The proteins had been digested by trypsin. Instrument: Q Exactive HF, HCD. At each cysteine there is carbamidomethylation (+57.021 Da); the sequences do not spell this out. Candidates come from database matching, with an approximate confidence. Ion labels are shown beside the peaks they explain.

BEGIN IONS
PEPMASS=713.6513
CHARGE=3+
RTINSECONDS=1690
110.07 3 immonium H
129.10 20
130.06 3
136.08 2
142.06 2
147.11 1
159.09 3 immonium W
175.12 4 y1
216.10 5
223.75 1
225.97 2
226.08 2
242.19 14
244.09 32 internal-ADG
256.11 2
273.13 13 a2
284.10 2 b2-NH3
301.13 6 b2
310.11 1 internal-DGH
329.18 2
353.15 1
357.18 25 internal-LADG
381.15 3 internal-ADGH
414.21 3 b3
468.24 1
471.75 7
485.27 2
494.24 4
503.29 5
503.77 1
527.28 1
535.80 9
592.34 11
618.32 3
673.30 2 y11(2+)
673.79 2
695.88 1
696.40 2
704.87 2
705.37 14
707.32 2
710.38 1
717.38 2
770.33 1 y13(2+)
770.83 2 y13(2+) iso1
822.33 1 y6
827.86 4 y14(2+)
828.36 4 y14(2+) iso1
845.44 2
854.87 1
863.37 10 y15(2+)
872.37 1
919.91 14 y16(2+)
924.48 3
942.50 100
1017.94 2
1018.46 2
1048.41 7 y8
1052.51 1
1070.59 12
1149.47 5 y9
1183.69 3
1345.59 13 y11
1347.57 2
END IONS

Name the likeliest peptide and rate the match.
NWLADGHPVTPECCTPER - high, 99%

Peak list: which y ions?
y1, y6, y8, y9, y11, y13, y14, y15 and y16.

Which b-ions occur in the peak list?
b2 and b3.

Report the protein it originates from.
3-mercaptopyruvate sulfurtransferase (F2P81_014774, A0A6A4SN22), residues 132 to 149 (other genes whose proteins hold it: 5).